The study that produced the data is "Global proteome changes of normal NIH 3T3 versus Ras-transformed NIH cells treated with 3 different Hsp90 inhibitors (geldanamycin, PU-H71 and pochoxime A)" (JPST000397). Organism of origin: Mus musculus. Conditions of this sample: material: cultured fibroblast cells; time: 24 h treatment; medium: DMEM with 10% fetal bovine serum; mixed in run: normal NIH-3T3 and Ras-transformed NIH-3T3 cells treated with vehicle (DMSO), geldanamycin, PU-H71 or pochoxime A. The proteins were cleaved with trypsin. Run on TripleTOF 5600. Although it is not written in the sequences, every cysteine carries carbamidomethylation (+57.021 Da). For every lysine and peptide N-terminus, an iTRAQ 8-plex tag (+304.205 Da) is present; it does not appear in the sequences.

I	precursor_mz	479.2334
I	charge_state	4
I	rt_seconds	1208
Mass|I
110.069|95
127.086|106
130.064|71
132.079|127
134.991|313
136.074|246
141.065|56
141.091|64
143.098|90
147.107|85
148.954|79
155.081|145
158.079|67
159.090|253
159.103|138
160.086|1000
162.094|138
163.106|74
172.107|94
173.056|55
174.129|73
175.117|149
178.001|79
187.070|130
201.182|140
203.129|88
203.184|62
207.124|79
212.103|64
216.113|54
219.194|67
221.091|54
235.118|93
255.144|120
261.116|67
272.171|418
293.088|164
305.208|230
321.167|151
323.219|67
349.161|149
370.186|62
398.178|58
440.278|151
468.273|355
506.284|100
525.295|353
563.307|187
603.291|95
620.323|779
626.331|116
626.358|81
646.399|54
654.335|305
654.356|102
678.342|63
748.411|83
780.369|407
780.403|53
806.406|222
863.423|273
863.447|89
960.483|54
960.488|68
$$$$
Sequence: YGEAGDGPGWGGPHPR, 99%
PTMs: only the fixed ones
Chemical formula: C78[13C]7H120N25[15N]O25
Intensity explained: 51%
Cleavages seen: 11 of 15
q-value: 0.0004
Species: Mus musculus
Precursor neutral mass: 1912.904 Da
Residues the ladder does not order: A4-G7, P13-H14
Assigned peaks: 175.117 = y(1) | 272.171 = y(2) | 506.284 = y(4) | 563.307 = y(5) | 620.323 = y(6) | 806.406 = y(7) | 863.423 = y(8) | 960.483 = y(9) | 468.273 = b(1) | 525.295 = b(2) | 654.335 = b(3) | 255.144 = y(2)-NH3 | 603.291 = y(6)-NH3 | 440.278 = a(1) | 127.086 = internal GP-CO | 155.081 = internal GP | 173.056 = internal GD | 187.070 = internal GE | 207.124 = internal PH-CO | 212.103 = internal GPG | 235.118 = internal PH | 349.161 = internal GGPH | 398.178 = internal GPGW | 110.069 = imm. H | 136.074 = imm. Y | 159.090 = imm. W